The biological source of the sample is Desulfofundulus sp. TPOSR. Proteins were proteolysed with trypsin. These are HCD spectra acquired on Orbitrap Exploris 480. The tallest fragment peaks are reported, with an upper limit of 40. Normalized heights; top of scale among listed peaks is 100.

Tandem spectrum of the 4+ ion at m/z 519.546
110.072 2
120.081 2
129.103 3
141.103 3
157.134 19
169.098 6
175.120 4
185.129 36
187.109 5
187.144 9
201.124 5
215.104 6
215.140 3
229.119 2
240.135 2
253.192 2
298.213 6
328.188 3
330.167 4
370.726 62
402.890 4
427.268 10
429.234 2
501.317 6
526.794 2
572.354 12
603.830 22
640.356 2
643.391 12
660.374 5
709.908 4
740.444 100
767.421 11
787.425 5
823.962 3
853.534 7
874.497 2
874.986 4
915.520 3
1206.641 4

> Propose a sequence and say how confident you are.
VDITLDVLPGHKFTGHVAR, 90%

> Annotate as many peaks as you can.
{"175.120": "y1", "640.356": "y6", "787.425": "y7", "915.520": "y8", "526.794": "y9++", "603.830": "y11++", "402.890": "y11+++", "660.374": "y12++", "709.908": "y13++", "767.421": "y14++", "823.962": "y15++", "215.104": "b2", "328.188": "b3", "429.234": "b4", "187.109": "a2", "330.167": "DIT internal", "110.072": "imm H", "120.081": "imm F"}
Apparently also in the isolation window: AIIPAAGLGVR, 2+, precursor 519.33. Ions: b2 185.129, b3 298.213, y5 501.317, y6 572.354, y7 643.391, y8 740.444, y9 853.534